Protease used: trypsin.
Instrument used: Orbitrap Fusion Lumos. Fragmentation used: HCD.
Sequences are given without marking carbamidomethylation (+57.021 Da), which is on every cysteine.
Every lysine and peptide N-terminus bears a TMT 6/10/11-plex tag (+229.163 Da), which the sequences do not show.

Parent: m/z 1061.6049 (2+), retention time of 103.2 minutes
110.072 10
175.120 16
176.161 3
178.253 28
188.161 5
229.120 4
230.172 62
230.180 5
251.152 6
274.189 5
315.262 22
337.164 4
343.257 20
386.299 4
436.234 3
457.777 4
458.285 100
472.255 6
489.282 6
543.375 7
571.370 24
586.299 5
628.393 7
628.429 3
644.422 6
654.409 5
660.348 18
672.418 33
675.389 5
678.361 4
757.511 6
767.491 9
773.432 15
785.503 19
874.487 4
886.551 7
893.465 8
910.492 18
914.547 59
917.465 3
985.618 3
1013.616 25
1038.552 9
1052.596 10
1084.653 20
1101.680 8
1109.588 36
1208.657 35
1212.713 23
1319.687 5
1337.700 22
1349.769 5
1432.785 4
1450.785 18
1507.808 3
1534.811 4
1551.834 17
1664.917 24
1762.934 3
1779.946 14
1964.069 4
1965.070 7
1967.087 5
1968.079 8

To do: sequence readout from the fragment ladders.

The neutral mass calculated from the precursor m/z 1061.6049 and charge 2+ is 2121.195 Da.

Start at 19.018 (water plus a proton) and follow the y series from the C-terminus:
y1 175.120: +156.102 = R
y2 274.189: +99.069 = V
y4 489.282: +215.093 = a gap, perhaps N + T, or Q + S
y6 660.348: +171.066 = a gap, perhaps G + N
y7 773.432: +113.084 = L/I
y8 910.492: +137.060 = H
y9 1038.552: +128.060 = Q
y10 1109.588: +71.036 = A
y11 1208.657: +99.069 = V
y12 1337.700: +129.043 = E
y13 1450.785: +113.085 = L/I
y14 1551.834: +101.049 = T
y15 1664.917: +113.083 = L/I
y16 1779.946: +115.029 = D
Intact peptide (MH+) less the final y ion: 342.26 = L/I with the terminal +229.16

b series from the N-terminal end, starting value H+ (1.007):
b1 343.257: +342.250 = L/I with the terminal +229.16
b2 458.285: +115.028 = D
b3 571.370: +113.085 = L/I
b4 672.418: +101.048 = T
b5 785.503: +113.085 = L/I
b6 914.547: +129.044 = E
b7 1013.616: +99.069 = V
b8 1084.653: +71.037 = A
b9 1212.713: +128.060 = Q
b10 1349.769: +137.056 = H

Reading, N- to C-terminus: LDLTLEVAQHL{171.066}{215.093}VR (unresolved stretches are given as masses). Any L could be I.

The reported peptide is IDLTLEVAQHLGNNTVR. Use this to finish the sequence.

171.066: GN, 171.064 by calculation
215.093: NT, 215.091 by calculation
The whole peptide comes to 2121.175 Da, against 2121.195 measured.

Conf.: high, 99%
Assignments:
mz,ion
175.120,y1 +R
274.189,y2 +V
489.282,y4 +NT
660.348,y6 +GN
773.432,y7 +L
910.492,y8 +H
1038.552,y9 +Q
1109.588,y10 +A
1208.657,y11 +V
1337.700,y12 +E
1450.785,y13 +L
1551.834,y14 +T
1664.917,y15 +L
1779.946,y16 +D
343.257,b1 +I
458.285,b2 +D
571.370,b3 +L
672.418,b4 +T
785.503,b5 +L
914.547,b6 +E
1013.616,b7 +V
1084.653,b8 +A
1212.713,b9 +Q
1349.769,b10 +H
675.389,b10++
874.487,b14++
472.255,y4-NH3
586.299,y5-NH3
893.465,y8-NH3
1319.687,y12-H2O
1432.785,y13-H2O
1534.811,y14-NH3
1762.934,y16-NH3
654.409,b4-H2O
767.491,b5-H2O
315.262,a1
543.375,a3
644.422,a4
757.511,a5
886.551,a6
985.618,a7
1052.596,prec-H2O++
229.120,int DL
251.152,int HL
337.164,int AQH
436.234,int VAQH
110.072,Imm-H
230.172,whole tag